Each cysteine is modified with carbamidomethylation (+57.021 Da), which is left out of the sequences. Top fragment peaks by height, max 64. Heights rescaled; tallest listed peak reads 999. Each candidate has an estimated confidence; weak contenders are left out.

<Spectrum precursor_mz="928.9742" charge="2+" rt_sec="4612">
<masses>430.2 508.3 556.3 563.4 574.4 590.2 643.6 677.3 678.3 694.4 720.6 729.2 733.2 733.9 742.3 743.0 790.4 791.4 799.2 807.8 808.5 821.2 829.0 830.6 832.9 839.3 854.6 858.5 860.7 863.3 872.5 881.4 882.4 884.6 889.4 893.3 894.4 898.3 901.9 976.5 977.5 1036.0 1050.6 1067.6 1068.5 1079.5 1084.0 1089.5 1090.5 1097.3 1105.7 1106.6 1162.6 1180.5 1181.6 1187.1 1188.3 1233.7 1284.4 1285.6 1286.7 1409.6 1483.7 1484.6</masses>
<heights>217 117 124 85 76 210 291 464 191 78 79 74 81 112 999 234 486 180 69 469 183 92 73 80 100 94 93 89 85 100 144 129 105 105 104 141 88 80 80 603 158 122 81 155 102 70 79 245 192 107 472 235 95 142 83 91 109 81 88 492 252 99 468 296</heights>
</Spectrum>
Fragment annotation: 430.2: y4, 590.2: y5 +C, 677.3: y6 +S, 790.4: y7 +L, 976.5: y8 +W, 1089.5: y9 +L, 1285.6: y11 +PV, 643.6: y11²⁺, 1483.7: y13 +PT, 742.3: y13²⁺, 807.8: y14²⁺ +M, 858.5: y15²⁺ +T, 881.4: b8, 1067.6: b9 +W, 1180.5: b10 +L, 863.3: b8-H2O, 1162.6: b10-H2O, 1409.6: b12-H2O, 678.3: y6 isotope, 791.4: y7 isotope, 977.5: y8 isotope, 1068.5: b9 isotope, 1090.5: y9 isotope, 1181.6: b10 isotope, 1286.7: y11 isotope, 1484.6: y13 isotope
Match: (ac)-VTMPTPVLWLSCPTGR (prob. 80%)
Neutral mass: 1855.934 Da

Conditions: The biological material was derived from Trypanosoma cruzi Dm28c. Enzyme used for proteolysis: trypsin. Which instrument? LTQ Orbitrap XL ETD. Fragment m/z values are accurate only to about 0.5.